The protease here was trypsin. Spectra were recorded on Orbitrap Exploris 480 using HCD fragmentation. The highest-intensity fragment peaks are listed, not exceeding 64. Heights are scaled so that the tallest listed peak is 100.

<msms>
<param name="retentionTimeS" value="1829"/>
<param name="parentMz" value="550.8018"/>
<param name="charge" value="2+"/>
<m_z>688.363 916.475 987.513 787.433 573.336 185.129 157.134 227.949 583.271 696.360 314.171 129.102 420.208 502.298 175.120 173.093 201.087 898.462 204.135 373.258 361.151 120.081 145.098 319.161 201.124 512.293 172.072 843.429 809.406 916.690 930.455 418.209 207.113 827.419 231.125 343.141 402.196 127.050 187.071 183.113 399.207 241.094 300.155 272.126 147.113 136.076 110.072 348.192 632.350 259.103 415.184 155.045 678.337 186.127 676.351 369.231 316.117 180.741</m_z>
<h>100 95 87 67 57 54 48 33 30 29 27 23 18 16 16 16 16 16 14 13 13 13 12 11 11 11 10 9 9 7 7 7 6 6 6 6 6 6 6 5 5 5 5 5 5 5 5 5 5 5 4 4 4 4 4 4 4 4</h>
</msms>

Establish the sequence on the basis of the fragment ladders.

Precursor m/z = 550.8018, charge = 2+, neutral mass = 1099.589 Da.

y ladder as read from the C-terminus, with water plus a proton (19.018) as the base:
y1 175.120: +156.102 = R
y3 373.258: +198.138 = possibly V + V
y4 502.298: +129.040 = possibly E
y5 573.336: +71.038 = A
y6 688.363: +115.027 = D
y7 787.433: +99.070 = V
y8 916.475: +129.042 = E
y9 987.513: +71.038 = A
Last y ion to MH+: 113.08 = L/I

The b series is read from the N-terminus and starts from a proton (1.007):
b2 185.129: +184.122 = a gap consistent with A + L/I
b3 314.171: +129.042 = E
b(n) 827.419: +513.248 = an open gap
Beyond the last b ion, up to the whole peptide (MH+, less water): 255.17 = a gap consistent with R + V

Between the cleavages of b 827.419 and y 373.258, by the precursor mass: 99.07 = V
Between the cleavages of b 827.419 and y 175.120, by the precursor mass: 99.06 = V

Together the steps give LAEVDA{129.040}VVR, with each open stretch written as its mass. Read L as L or I.

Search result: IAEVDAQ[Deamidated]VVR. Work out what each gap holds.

The gap of 129.040 is Q[Deamidated], calculated 129.043.
Peptide mass: 1099.587 Da (calculated).

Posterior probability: 99%
Fragment assignments: 175.12 is y1, 373.26 is y3, 502.30 is y4, 573.34 is y5, 688.36 is y6, 787.43 is y7, 916.48 is y8, 987.51 is y9, 185.13 is b2, 314.17 is b3, 827.42 is b8, 898.46 is y8-H2O, 809.41 is b8-H2O, 157.13 is a2, 173.09 is AE-CO internal, 187.07 is DA internal, 201.09 is AE internal, 300.16 is AEV internal, 316.12 is DAQ[Deamidated] internal, 415.18 is AEVD internal